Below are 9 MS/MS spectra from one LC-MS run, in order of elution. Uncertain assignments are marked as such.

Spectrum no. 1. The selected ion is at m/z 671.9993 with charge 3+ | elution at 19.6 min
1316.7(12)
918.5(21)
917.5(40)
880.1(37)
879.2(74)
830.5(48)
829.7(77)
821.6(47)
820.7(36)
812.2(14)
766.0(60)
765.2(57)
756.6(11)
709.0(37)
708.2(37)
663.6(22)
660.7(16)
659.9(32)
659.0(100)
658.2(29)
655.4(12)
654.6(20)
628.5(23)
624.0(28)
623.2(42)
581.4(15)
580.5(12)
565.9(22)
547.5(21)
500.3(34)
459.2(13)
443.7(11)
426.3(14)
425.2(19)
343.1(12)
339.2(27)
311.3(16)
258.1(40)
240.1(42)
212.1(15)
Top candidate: EQVQNVAN(deam)NVSSDKPVER 65%; alternatively EQVQNVANN(deam)VSSDKPVER 25%
Too few site-determining ions to place the modification firmly.
Organism: Ruminiclostridium cellulolyticum
Assigned peaks for the first candidate:
1316.7(12) "y12"
918.5(21) "y8 isotope"
917.5(40) "y8"
880.1(37) "?"
879.2(74) "y16++"
830.5(48) "?"
829.7(77) "y15++"
821.6(47) "?"
820.7(36) "?"
812.2(14) "?"
766.0(60) "?"
765.2(57) "y14++"
756.6(11) "y14-H2O++"
709.0(37) "?"
708.2(37) "y13++"
663.6(22) "?"
660.7(16) "?"
659.9(32) "?"
659.0(100) "y12++"
658.2(29) "?"
655.4(12) "?"
654.6(20) "?"
628.5(23) "y5"
624.0(28) "?"
623.2(42) "y11++"
581.4(15) "b5-H2O"
580.5(12) "?"
565.9(22) "y10++"
547.5(21) "?"
500.3(34) "y4"
459.2(13) "y8++"
443.7(11) "?"
426.3(14) "?"
425.2(19) "?"
343.1(12) "?"
339.2(27) "b3-H2O"
311.3(16) "?"
258.1(40) "b2"
240.1(42) "b2-H2O"
212.1(15) "?"

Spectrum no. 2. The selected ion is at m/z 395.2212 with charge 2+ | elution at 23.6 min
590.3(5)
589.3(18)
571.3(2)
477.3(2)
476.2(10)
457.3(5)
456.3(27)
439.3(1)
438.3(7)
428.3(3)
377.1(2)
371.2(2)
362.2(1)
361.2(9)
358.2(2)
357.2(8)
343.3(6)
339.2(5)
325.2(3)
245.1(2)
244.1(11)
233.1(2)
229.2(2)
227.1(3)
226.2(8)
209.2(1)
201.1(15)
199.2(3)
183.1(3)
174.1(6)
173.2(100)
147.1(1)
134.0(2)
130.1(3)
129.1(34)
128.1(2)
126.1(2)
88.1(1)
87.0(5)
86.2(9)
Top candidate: SLLDKVD 99%
Mods: none
Precursor mass error: -0.2 ppm
Organism: Ruminiclostridium cellulolyticum
Assigned peaks:
590.3(5) "y5 isotope"
589.3(18) "y5"
571.3(2) "?"
477.3(2) "y4 isotope"
476.2(10) "y4"
457.3(5) "?"
456.3(27) "?"
439.3(1) "?"
438.3(7) "?"
428.3(3) "?"
377.1(2) "?"
371.2(2) "?"
362.2(1) "y3 isotope"
361.2(9) "y3"
358.2(2) "?"
357.2(8) "?"
343.3(6) "?"
339.2(5) "?"
325.2(3) "?"
245.1(2) "?"
244.1(11) "?"
233.1(2) "?"
229.2(2) "?"
227.1(3) "?"
226.2(8) "?"
209.2(1) "?"
201.1(15) "b2"
199.2(3) "?"
183.1(3) "b2-H2O"
174.1(6) "?"
173.2(100) "a2"
147.1(1) "?"
134.0(2) "?"
130.1(3) "?"
129.1(34) "?"
128.1(2) "?"
126.1(2) "?"
88.1(1) "?"
87.0(5) "?"
86.2(9) "immonium L/I"

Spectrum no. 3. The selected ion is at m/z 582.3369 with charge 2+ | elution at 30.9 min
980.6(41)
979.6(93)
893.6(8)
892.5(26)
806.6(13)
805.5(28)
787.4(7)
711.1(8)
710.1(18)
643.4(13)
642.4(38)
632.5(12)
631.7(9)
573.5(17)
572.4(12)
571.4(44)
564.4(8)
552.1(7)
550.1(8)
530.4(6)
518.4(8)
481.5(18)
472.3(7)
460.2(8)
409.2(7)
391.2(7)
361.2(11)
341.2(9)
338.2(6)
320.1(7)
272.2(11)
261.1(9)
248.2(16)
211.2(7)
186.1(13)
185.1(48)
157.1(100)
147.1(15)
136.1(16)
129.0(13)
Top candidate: ALSSYAPIITK 99%
Mods: none
Precursor mass error: -0.5 ppm
Organism: Ruminiclostridium cellulolyticum
Assigned peaks:
980.6(41) "y9 isotope"
979.6(93) "y9"
893.6(8) "y8 isotope"
892.5(26) "y8"
806.6(13) "y7 isotope"
805.5(28) "y7"
787.4(7) "y7-H2O"
711.1(8) "?"
710.1(18) "?"
643.4(13) "y6 isotope"
642.4(38) "y6"
632.5(12) "?"
631.7(9) "?"
573.5(17) "prec-H2O++"
572.4(12) "y5 isotope"
571.4(44) "y5"
564.4(8) "?"
552.1(7) "?"
550.1(8) "?"
530.4(6) "?"
518.4(8) "?"
481.5(18) "y9-H2O++"
472.3(7) "?"
460.2(8) "?"
409.2(7) "?"
391.2(7) "?"
361.2(11) "y3"
341.2(9) "b4-H2O"
338.2(6) "?"
320.1(7) "?"
272.2(11) "b3"
261.1(9) "?"
248.2(16) "y2"
211.2(7) "?"
186.1(13) "?"
185.1(48) "b2"
157.1(100) "a2"
147.1(15) "y1"
136.1(16) "immonium Y"
129.0(13) "y1-H2O"

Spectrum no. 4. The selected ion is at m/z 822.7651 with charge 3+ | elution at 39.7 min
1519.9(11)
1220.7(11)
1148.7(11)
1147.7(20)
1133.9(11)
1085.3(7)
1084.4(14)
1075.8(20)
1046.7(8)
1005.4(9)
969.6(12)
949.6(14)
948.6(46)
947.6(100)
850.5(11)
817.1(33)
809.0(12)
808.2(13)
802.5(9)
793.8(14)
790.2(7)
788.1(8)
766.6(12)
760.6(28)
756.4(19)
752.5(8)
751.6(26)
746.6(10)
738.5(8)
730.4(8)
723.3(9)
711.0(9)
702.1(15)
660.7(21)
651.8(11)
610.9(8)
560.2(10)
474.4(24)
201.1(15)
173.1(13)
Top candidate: VTVGTANGKPGDTVTVPVTFADVAK with a sodium ion in place of a proton (+21.982 Da) (unlocalised) 90%
Organism: Ruminiclostridium cellulolyticum
Assigned peaks:
1519.9(11) "b16"
1220.7(11) "b13"
1148.7(11) "y11 isotope"
1147.7(20) "y11"
1133.9(11) "y23++"
1085.3(7) "?"
1084.4(14) "y22++"
1075.8(20) "b22++"
1046.7(8) "y10"
1005.4(9) "y20++"
969.6(12) "y19++"
949.6(14) "?"
948.6(46) "y9 isotope"
947.6(100) "y9"
850.5(11) "y8"
817.1(33) "prec-H2O+++"
809.0(12) "?"
808.2(13) "?"
802.5(9) "?"
793.8(14) "?"
790.2(7) "y24+++"
788.1(8) "?"
766.6(12) "?"
760.6(28) "b16++"
756.4(19) "y23+++"
752.5(8) "?"
751.6(26) "b16-H2O++ or y7"
746.6(10) "?"
738.5(8) "?"
730.4(8) "?"
723.3(9) "y22+++"
711.0(9) "b15++"
702.1(15) "b15-H2O++"
660.7(21) "b14++"
651.8(11) "?"
610.9(8) "b13++"
560.2(10) "b12++"
474.4(24) "y9++"
201.1(15) "?"
173.1(13) "a2"

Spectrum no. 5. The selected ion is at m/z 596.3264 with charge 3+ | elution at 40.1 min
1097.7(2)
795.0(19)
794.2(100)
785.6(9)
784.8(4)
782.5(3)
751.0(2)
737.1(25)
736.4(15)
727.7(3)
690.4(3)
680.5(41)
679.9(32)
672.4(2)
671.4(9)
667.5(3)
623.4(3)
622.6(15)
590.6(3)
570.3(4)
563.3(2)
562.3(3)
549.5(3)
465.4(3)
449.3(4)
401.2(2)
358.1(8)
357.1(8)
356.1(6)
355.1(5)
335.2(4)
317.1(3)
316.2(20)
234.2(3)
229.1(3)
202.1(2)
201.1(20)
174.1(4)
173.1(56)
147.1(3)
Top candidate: SLDIN(deam)GNRLIQLNTSK 80%; alternatively SLDINGN(deam)RLIQLNTSK 15%
Too few site-determining ions to place the modification firmly.
Organism: Ruminiclostridium cellulolyticum
Assigned peaks for the first candidate:
1097.7(2) "b10"
795.0(19) "?"
794.2(100) "y14++"
785.6(9) "?"
784.8(4) "?"
782.5(3) "?"
751.0(2) "?"
737.1(25) "?"
736.4(15) "y13++"
727.7(3) "?"
690.4(3) "y6"
680.5(41) "?"
679.9(32) "y12++"
672.4(2) "?"
671.4(9) "y12-NH3++ or y12-H2O++"
667.5(3) "?"
623.4(3) "?"
622.6(15) "y11++"
590.6(3) "?"
570.3(4) "?"
563.3(2) "?"
562.3(3) "y5"
549.5(3) "b10++"
465.4(3) "?"
449.3(4) "y4"
401.2(2) "a4"
358.1(8) "b7++ or y9+++"
357.1(8) "?"
356.1(6) "?"
355.1(5) "?"
335.2(4) "y3"
317.1(3) "?"
316.2(20) "b3"
234.2(3) "y2"
229.1(3) "?"
202.1(2) "?"
201.1(20) "b2"
174.1(4) "?"
173.1(56) "a2"
147.1(3) "y1"

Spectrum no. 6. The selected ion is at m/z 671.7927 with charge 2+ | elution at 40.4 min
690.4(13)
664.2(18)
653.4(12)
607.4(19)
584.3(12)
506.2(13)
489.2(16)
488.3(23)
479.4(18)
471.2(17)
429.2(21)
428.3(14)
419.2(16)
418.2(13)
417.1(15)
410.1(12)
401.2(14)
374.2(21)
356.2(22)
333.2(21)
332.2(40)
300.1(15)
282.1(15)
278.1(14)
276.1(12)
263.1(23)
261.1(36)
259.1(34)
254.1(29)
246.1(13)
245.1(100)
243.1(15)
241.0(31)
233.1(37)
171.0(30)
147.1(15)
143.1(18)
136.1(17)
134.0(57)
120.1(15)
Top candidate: SSPYAFQGLEED 90%
Mods: none
Precursor mass error: -1.2 ppm
Organism: Ruminiclostridium cellulolyticum
Assigned peaks:
690.4(13) "y6"
664.2(18) "?"
653.4(12) "b6"
607.4(19) "?"
584.3(12) "?"
506.2(13) "b5"
489.2(16) "?"
488.3(23) "b5-H2O"
479.4(18) "?"
471.2(17) "?"
429.2(21) "?"
428.3(14) "?"
419.2(16) "?"
418.2(13) "?"
417.1(15) "b4-H2O"
410.1(12) "?"
401.2(14) "?"
374.2(21) "y3-H2O"
356.2(22) "?"
333.2(21) "?"
332.2(40) "?"
300.1(15) "?"
282.1(15) "?"
278.1(14) "?"
276.1(12) "?"
263.1(23) "y2"
261.1(36) "?"
259.1(34) "?"
254.1(29) "b3-H2O"
246.1(13) "?"
245.1(100) "?"
243.1(15) "?"
241.0(31) "?"
233.1(37) "?"
171.0(30) "?"
147.1(15) "a2"
143.1(18) "?"
136.1(17) "immonium Y"
134.0(57) "y1"
120.1(15) "immonium F"

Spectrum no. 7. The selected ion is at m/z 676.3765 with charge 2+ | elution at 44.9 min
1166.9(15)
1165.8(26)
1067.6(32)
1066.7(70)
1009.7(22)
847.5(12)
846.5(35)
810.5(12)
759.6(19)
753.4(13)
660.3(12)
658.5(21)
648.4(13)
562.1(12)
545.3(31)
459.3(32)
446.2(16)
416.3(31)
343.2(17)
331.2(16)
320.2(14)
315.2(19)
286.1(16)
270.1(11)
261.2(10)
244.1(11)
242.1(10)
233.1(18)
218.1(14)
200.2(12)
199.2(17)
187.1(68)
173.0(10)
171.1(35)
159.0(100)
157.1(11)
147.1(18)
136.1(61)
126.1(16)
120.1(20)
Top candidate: SVVGYSTVLN(deam)LAK 98%
Mods: deamidation on N10
Precursor mass error: -0.8 ppm
Organism: Ruminiclostridium cellulolyticum
Assigned peaks:
1166.9(15) "y11 isotope"
1165.8(26) "y11"
1067.6(32) "y10 isotope"
1066.7(70) "y10"
1009.7(22) "y9"
847.5(12) "y8 isotope"
846.5(35) "y8"
810.5(12) "?"
759.6(19) "y7"
753.4(13) "?"
660.3(12) "?"
658.5(21) "y6"
648.4(13) "?"
562.1(12) "?"
545.3(31) "?"
459.3(32) "?"
446.2(16) "y4"
416.3(31) "?"
343.2(17) "b4"
331.2(16) "y3"
320.2(14) "?"
315.2(19) "a4"
286.1(16) "b3"
270.1(11) "?"
261.2(10) "?"
244.1(11) "?"
242.1(10) "?"
233.1(18) "?"
218.1(14) "y2"
200.2(12) "?"
199.2(17) "?"
187.1(68) "b2"
173.0(10) "?"
171.1(35) "?"
159.0(100) "a2"
157.1(11) "?"
147.1(18) "y1"
136.1(61) "immonium Y"
126.1(16) "?"
120.1(20) "?"

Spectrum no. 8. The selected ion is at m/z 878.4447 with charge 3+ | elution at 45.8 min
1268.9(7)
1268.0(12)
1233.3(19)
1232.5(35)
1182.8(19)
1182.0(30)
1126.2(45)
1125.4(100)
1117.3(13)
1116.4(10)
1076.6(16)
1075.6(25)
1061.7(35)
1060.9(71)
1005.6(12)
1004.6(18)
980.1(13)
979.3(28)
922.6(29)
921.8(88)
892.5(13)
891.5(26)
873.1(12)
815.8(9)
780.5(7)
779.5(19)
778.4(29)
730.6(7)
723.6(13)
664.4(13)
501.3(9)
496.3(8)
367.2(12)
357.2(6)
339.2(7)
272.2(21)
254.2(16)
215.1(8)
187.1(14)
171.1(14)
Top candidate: VATIEYDPNRTANIALLNYADGE(-h2o)K 70%; alternatively VATIEYDPNRTANIALLNYAD(-h2o)GEK 15%
Too few site-determining ions to place the modification firmly.
Organism: Ruminiclostridium cellulolyticum
Assigned peaks for the first candidate:
1268.9(7) "?"
1268.0(12) "y23++"
1233.3(19) "?"
1232.5(35) "y22++"
1182.8(19) "?"
1182.0(30) "y21++"
1126.2(45) "?"
1125.4(100) "y20++"
1117.3(13) "?"
1116.4(10) "?"
1076.6(16) "y10 isotope"
1075.6(25) "y10"
1061.7(35) "?"
1060.9(71) "y19++"
1005.6(12) "y9 isotope"
1004.6(18) "y9"
980.1(13) "?"
979.3(28) "y18++"
922.6(29) "?"
921.8(88) "y17++"
892.5(13) "y8 isotope"
891.5(26) "y8"
873.1(12) "y16++"
815.8(9) "?"
780.5(7) "?"
779.5(19) "y7 isotope"
778.4(29) "y7"
730.6(7) "?"
723.6(13) "b13++"
664.4(13) "y6"
501.3(9) "y5"
496.3(8) "b5-H2O"
367.2(12) "b4-H2O"
357.2(6) "a4"
339.2(7) "b6++"
272.2(21) "b3"
254.2(16) "b3-H2O"
215.1(8) "?"
187.1(14) "?"
171.1(14) "b2"

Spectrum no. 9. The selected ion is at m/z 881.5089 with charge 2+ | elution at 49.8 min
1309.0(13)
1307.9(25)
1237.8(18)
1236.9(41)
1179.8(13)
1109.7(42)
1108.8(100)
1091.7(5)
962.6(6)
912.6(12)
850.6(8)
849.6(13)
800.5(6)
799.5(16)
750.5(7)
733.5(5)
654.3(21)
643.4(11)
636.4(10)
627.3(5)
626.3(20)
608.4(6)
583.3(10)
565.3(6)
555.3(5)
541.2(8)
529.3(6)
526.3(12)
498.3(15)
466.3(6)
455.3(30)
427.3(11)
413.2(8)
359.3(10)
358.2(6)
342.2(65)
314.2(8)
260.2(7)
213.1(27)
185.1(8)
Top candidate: PDELAGAPVLGVNGLVIK 99%
Mods: none
Precursor mass error: -0.2 ppm
Organism: Ruminiclostridium cellulolyticum
Assigned peaks:
1309.0(13) "y14 isotope"
1307.9(25) "y14"
1237.8(18) "y13 isotope"
1236.9(41) "y13"
1179.8(13) "y12"
1109.7(42) "y11 isotope"
1108.8(100) "y11"
1091.7(5) "?"
962.6(6) "?"
912.6(12) "y9"
850.6(8) "?"
849.6(13) "?"
800.5(6) "y8 isotope"
799.5(16) "y8"
750.5(7) "?"
733.5(5) "b8-H2O"
654.3(21) "b7"
643.4(11) "y6"
636.4(10) "b7-H2O"
627.3(5) "?"
626.3(20) "a7"
608.4(6) "?"
583.3(10) "b6"
565.3(6) "b6-H2O"
555.3(5) "a6"
541.2(8) "?"
529.3(6) "y5"
526.3(12) "b5"
498.3(15) "a5"
466.3(6) "?"
455.3(30) "b4"
427.3(11) "a4"
413.2(8) "?"
359.3(10) "y3"
358.2(6) "?"
342.2(65) "b3"
314.2(8) "a3"
260.2(7) "y2"
213.1(27) "b2"
185.1(8) "a2"

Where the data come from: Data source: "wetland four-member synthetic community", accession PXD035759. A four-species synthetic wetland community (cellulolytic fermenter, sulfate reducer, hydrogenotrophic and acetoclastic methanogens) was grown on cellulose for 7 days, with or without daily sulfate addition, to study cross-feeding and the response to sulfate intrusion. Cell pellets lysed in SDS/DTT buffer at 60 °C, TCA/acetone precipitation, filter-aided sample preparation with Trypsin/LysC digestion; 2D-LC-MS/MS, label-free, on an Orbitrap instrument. Conditions of this sample: organism: Ruminiclostridium cellulolyticum + Desulfovibrio vulgaris + Methanospirillum hungatei + Methanosaeta concilii; strain: H10 + Hildenborough + JF-1 + GP6; material: cells (quad-culture cell pellet); medium: modified VM medium with 10 g/L cellulose. Protease for the digest: trypsin. Mass spectrometer LTQ Orbitrap Elite, fragmentation HCD. Low-resolution MS/MS; allow 0.5 m/z on fragment masses.